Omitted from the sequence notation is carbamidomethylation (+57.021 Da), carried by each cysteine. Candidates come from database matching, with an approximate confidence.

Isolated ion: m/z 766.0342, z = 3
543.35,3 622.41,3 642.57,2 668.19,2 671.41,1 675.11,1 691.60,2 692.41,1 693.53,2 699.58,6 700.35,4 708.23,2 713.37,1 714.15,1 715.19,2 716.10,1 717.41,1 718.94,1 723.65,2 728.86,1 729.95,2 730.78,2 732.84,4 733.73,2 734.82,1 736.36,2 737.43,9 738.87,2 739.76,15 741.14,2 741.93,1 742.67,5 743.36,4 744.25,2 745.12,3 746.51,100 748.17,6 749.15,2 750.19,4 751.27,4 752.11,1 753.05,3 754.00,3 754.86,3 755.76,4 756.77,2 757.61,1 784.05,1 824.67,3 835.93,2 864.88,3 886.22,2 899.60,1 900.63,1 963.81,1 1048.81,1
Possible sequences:
1) AEGGGPGGGKGGGEAEEGGNKPSIAR	probable
Modified residues: none
Theoretical neutral mass: 2295.0840 Da
Intensity explained: 1%
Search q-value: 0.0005
Protein match: Uncharacterized protein (CHLRE_16g679900v5, A0A2K3CV53)
Location: 275-300
Protein's organism: Chlamydomonas reinhardtii
Marked peaks: 543.35 is y(5)

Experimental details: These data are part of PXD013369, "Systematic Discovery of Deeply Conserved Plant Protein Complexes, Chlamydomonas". Sample organism: Chlamydomonas reinhardtii. The digest was prepared with trypsin. Fragments were measured at unit resolution, so match them within 0.5 m/z.